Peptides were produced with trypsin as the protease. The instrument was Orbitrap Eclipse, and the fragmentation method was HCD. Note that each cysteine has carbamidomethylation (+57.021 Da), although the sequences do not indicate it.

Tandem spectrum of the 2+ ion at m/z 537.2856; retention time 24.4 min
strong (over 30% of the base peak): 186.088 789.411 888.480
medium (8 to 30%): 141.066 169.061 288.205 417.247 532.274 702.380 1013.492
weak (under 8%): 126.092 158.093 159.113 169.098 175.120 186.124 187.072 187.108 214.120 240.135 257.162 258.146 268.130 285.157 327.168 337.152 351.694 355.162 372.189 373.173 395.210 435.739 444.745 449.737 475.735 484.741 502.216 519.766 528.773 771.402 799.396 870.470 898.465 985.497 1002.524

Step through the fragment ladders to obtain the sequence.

Precursor record: m/z 537.2856 | charge 2+ | neutral mass 1072.557 Da.

y series from the C-terminal end, starting value H2O + H+ (19.018):
y1 175.120: +156.102 = R
y2 288.205: +113.085 = L/I
y3 417.247: +129.042 = E
y4 532.274: +115.027 = D
y ion 702.380: +170.106 = a gap that fits A + V, or G + L/I (order open)
y ion 789.411: +87.031 = S
y ion 888.480: +99.069 = V
y ion 1002.524: +114.044 = N
From the final y ion to the whole peptide (MH+): 71.04 = A

b fragments, read from the N-terminus, starting with one proton (1.007):
b2 186.088: +185.081 = a gap that fits A + N, or G + Q (order open)
b3 285.157: +99.069 = V
b4 372.189: +87.032 = S

Together the steps give ANVS<170.106>DELR, with each open stretch written as its mass. L stands for leucine or isoleucine, which have the same mass.

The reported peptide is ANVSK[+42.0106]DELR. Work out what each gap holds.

K[+42.0106] weighs 170.106, for the gap of 170.106.
The peptide's calculated mass is 1072.551 Da.

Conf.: 0.99
Labelled peaks:
- Imm-K(ac)-NH3, 126.092
- a(2), 158.093
- int. VS-CO, 159.113
- b(2)-NH3, 169.061
- int. VS-H2O, 169.098
- y(1), 175.120
- b(2), 186.088
- int. NV-CO, 186.124
- int. VS, 187.108
- int. NV, 214.120
- int. SK[+42.0106]-H2O, 240.135
- a(3), 257.162
- int. SK[+42.0106], 258.146
- b(3)-NH3, 268.130
- b(3), 285.157
- y(2), 288.205
- y(5)++, 351.694
- b(4)-NH3, 355.162
- b(4), 372.189
- int. SK[+42.0106]D, 373.173
- y(6)++, 395.210
- y(3), 417.247
- y(7)-H2O++, 435.739
- y(7)++, 444.745
- int. SK[+42.0106]DE, 502.216
- parent-NH3++, 528.773
- y(4), 532.274
- y(5), 702.380
- y(6)-H2O, 771.402
- y(6), 789.411
- y(7)-H2O, 870.470
- y(7), 888.480
- y(8)-NH3, 985.497
- y(8), 1002.524